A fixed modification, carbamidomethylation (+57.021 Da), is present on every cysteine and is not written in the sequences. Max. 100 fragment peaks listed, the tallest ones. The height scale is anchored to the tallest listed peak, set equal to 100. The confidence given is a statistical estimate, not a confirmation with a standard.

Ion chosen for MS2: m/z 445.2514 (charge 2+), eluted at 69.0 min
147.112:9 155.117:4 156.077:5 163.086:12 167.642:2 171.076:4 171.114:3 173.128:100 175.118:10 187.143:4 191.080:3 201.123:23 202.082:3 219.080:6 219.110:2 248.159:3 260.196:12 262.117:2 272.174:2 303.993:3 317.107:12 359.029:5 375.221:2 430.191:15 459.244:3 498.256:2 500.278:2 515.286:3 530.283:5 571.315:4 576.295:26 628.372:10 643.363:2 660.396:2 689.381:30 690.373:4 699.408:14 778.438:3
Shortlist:
1. SLLSNDLK - 0.98
Modifications: none
Elemental formula: C38H68N10O14
Theoretical neutral mass: 888.4916 Da
Precursor error: -3.8 ppm
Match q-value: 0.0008
Residues the ladder does not order: S1-L2, S4-N5
Annotation:
- 147.11: y1
- 173.13: a2
- 201.12: b2
- 202.08: int. SN
- 260.20: y2
- 317.11: int. SND
- 375.22: y3
- 430.19: int. LSND
- 498.26: b5-NH3
- 515.29: b5
- 576.30: y5
- 689.38: y6

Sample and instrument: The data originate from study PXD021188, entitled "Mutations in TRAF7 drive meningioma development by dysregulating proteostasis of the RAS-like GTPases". The sample originates from Homo sapiens. Recorded for this sample: material: primary meningeal cells; extract: tryptic digest, total proteome. The proteins were cleaved with trypsin. The experiment used Q Exactive HF as its mass spectrometer.